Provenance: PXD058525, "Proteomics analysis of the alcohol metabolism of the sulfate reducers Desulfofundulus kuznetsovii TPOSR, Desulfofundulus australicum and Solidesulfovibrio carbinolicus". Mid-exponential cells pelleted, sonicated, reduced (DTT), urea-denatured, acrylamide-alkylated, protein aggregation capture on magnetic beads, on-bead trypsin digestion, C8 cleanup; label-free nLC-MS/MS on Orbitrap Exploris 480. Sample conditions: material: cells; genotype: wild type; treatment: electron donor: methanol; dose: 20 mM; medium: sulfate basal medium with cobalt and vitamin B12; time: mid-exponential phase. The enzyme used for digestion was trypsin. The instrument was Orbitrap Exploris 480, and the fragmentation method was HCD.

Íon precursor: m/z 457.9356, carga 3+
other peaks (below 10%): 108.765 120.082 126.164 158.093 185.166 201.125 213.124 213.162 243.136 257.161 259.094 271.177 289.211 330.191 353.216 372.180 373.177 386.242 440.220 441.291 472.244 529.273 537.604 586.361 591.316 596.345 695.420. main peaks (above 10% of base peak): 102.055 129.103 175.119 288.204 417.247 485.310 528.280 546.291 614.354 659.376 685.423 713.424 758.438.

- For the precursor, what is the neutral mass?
  1370.785 Da, found by subtracting 1.00728 from the m/z and multiplying the difference by 3.

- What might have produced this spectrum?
  KLSGVEVLEEIR (prob. 99%)

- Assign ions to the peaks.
  102.055 [imm(E)] | 158.093 [y1-NH3] | 175.119 [y1] | 185.166 [int. VL-CO] | 201.125 [int. LS] | 213.162 [int. VL] | 243.136 [int. LE] | 259.094 [int. EE] | 271.177 [y2-NH3] | 288.204 [y2] | 330.191 [y5^2] | 372.180 [int. LEE] | 373.177 [int. SGVE] | 386.242 [b4] | 417.247 [y3] | 485.310 [b5] | 528.280 [y4-H2O] | 546.291 [y4] | 586.361 [a6] | 596.345 [b6-H2O] | 614.354 [b6] | 659.376 [y5] | 685.423 [a7] | 713.424 [b7] | 758.438 [y6]

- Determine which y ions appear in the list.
  y1, y2, y3, y4, y5 and y6.